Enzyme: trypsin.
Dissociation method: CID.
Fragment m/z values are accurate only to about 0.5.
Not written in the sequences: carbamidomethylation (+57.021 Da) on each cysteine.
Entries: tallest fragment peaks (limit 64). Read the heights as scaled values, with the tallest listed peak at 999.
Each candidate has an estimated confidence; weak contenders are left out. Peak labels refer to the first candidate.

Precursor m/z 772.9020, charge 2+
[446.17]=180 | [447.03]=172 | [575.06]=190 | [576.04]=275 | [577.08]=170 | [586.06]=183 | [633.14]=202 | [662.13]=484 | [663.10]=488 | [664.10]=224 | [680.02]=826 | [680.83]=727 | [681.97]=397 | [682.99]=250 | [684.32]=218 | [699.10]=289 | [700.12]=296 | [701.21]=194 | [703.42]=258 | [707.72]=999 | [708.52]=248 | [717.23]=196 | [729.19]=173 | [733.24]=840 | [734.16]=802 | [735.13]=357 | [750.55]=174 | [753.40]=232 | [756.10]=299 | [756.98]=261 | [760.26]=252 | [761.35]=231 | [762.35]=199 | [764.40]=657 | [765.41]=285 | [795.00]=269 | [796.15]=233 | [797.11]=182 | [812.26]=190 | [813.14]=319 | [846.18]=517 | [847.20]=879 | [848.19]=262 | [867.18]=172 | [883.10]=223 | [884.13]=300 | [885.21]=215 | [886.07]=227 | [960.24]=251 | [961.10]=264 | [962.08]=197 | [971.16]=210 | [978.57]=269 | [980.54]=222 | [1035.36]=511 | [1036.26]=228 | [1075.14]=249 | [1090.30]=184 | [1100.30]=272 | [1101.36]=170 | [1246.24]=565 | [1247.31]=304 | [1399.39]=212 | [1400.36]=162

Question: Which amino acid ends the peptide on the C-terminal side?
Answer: Lysine, written K.

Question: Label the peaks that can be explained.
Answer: 446.17 is y3 +WLK, 575.06 is y4 +E, 662.13 is y5 +S, 733.24 is y6 +A, 846.18 is y7 +I, 680.02 is y12(2+), 586.06 is b6, 699.10 is b7 +I, 812.26 is b8 +I, 883.10 is b9 +A

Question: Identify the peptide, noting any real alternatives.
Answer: {"DALGNDIIASEWLK": "99%"}

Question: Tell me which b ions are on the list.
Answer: b6, b7, b8 and b9.

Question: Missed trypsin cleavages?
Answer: No missed sites.

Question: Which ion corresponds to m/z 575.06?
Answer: m/z 575.06: y4, the last 4 residues (EWLK), charge 1+.

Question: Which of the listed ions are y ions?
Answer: y3, y4, y5, y6, y7 and y12.